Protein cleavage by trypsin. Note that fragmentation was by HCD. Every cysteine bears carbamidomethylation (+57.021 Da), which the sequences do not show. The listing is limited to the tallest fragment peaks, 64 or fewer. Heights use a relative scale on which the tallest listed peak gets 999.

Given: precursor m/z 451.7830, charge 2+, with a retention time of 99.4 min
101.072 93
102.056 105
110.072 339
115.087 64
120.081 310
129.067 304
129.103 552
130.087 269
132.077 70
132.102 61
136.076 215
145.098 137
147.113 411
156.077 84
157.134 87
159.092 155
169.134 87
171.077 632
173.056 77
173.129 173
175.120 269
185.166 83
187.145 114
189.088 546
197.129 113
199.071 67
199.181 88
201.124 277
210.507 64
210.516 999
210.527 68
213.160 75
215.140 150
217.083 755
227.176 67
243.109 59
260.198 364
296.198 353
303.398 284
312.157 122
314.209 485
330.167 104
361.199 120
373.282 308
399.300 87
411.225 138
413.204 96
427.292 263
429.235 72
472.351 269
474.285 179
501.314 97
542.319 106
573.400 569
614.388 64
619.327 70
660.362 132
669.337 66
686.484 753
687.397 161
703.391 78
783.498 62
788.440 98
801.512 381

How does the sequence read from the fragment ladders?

The precursor sits at m/z 451.7830 with charge 2+, so the neutral mass is 901.551 Da.

We read the y series from the C-terminus, starting from water plus a proton (19.018):
y1 147.113: +128.095 = K
y2 260.198: +113.085 = L/I
y3 373.282: +113.084 = L/I
y4 472.351: +99.069 = V
y5 573.400: +101.049 = T
y6 686.484: +113.084 = L/I
y7 801.512: +115.028 = D
From the last y ion to the intact peptide (MH+): 101.05 = T

b ions in order from the N-terminus, measured from a proton (1.007):
b2 217.083: +216.076 = possibly D + T, or E + S
b3 330.167: +113.084 = L/I

The peptide TDLTVLIK is the match, with a theoretical mass of 901.548 Da. These steps cannot tell L from I.

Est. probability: 0.99
Annotated peaks:
147.113 → y1+
260.198 → y2+
373.282 → y3+
472.351 → y4+
573.400 → y5+
686.484 → y6+
801.512 → y7+
217.083 → b2+
330.167 → b3+
129.103 → y1-H2O+
130.087 → y1-NH3+
783.498 → y7-H2O+
199.071 → b2-H2O+
312.157 → b3-H2O+
413.204 → b4-H2O+
189.088 → a2+
296.198 → LTV-H2O internal
314.209 → LTV internal
427.292 → LTVL internal
429.235 → DLTV internal